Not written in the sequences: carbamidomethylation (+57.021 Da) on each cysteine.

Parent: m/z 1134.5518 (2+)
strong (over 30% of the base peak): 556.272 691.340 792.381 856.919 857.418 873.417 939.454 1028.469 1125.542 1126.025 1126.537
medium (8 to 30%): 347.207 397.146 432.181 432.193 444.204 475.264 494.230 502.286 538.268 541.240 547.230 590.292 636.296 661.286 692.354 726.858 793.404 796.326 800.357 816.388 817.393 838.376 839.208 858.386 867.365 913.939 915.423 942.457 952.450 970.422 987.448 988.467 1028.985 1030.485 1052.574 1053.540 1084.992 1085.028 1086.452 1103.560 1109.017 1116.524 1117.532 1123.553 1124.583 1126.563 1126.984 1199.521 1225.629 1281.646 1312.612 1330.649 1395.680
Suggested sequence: VINDNPYGNGTAIFTTN[+0.9840]GATAR [very high, 98%]
Mods: deamidation on N17
Elemental formula: C97H150N28O35
Stretches of unproven order: N3-D4, P6-Y7, G10-I13, G18-A19, T20-R22
Peak annotations: {"347.21": "y3", "475.26": "y5", "590.29": "y6", "691.34": "y7", "792.38": "y8", "939.45": "y9", "1281.65": "y13", "1395.68": "y14", "726.86": "y15^2+", "856.92": "y17^2+", "913.94": "y18^2+", "1028.47": "y20^2+", "1085.03": "y21^2+", "556.27": "b5", "816.39": "b7", "873.42": "b8", "987.45": "b9", "538.27": "b5-H2O", "636.30": "b6-NH3", "970.42": "b9-NH3", "1199.52": "b12-NH3", "1312.61": "b13-NH3", "1125.54": "prec-H2O^2+", "1126.03": "prec-NH3^2+", "857.42": "y17^2+ iso1"}

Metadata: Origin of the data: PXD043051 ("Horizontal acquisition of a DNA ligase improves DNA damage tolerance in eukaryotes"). Source species: Adineta vaga. Cleaved with trypsin. Instrument for these spectra: timsTOF Pro.